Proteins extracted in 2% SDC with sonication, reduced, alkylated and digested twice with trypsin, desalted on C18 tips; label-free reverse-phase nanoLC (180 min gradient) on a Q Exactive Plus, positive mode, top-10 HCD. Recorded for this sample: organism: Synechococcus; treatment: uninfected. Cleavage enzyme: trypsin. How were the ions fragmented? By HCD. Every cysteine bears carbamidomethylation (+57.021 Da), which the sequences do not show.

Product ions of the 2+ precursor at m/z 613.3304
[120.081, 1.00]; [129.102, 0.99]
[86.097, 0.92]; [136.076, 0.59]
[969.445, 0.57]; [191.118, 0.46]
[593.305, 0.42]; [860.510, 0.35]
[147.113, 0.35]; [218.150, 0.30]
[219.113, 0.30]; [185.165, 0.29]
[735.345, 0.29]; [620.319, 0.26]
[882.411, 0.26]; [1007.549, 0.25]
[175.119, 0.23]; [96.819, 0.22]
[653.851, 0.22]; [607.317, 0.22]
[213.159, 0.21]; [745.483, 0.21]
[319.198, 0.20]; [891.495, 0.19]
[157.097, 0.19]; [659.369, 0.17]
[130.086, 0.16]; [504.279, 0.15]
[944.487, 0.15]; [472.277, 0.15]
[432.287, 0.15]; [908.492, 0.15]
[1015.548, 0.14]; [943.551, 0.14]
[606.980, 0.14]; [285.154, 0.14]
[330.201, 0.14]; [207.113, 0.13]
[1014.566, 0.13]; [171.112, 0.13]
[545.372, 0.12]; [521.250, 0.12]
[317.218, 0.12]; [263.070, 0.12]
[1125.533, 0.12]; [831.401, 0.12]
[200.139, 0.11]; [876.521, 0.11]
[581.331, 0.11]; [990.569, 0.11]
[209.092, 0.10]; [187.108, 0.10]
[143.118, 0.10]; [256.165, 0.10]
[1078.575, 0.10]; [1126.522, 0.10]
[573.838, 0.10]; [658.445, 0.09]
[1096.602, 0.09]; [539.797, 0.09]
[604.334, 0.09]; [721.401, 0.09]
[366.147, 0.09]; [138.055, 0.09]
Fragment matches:
m/z 147.113: y_1 +K
m/z 218.150: y_2 +A
m/z 319.198: y_3 +T
m/z 432.287: y_4 +L
m/z 545.372: y_5 +L
m/z 658.445: y_6 +L
m/z 745.483: y_7 +S
m/z 860.510: y_8 +D
m/z 1007.549: y_9 +M(ox)
m/z 504.279: y_9++
m/z 1078.575: y_10 +A
m/z 539.797: y_10++
m/z 219.113: b_2 +FA
m/z 366.147: b_3 +M(ox)
m/z 129.102: y_1-H2O
m/z 130.086: y_1-NH3
m/z 200.139: y_2-H2O
m/z 943.551: y_9-CH4SO
m/z 472.277: y_9-CH4SO++
m/z 1015.548: b_10-CH4SO
m/z 191.118: a_2
m/z 581.331: precursor-CH4SO++
m/z 604.334: precursor-H2O++
m/z 86.097: imm(L/I)
m/z 120.081: imm(F)
First choice: FAM(ox)DSLLLTAK
Reliability: 99%
Calculated monoisotopic mass: 1224.6424 Da; Mass error: +3.1 ppm; Intensity explained: 50%
Likely also present: VGVSFDVQSMR (2+, m/z 612.80): b_2 157.097, y_1 175.119, b_3 256.165, y_4 521.250, y_5 620.319, y_6 735.345, y_7 882.411, y_8 969.445, y_10 1125.533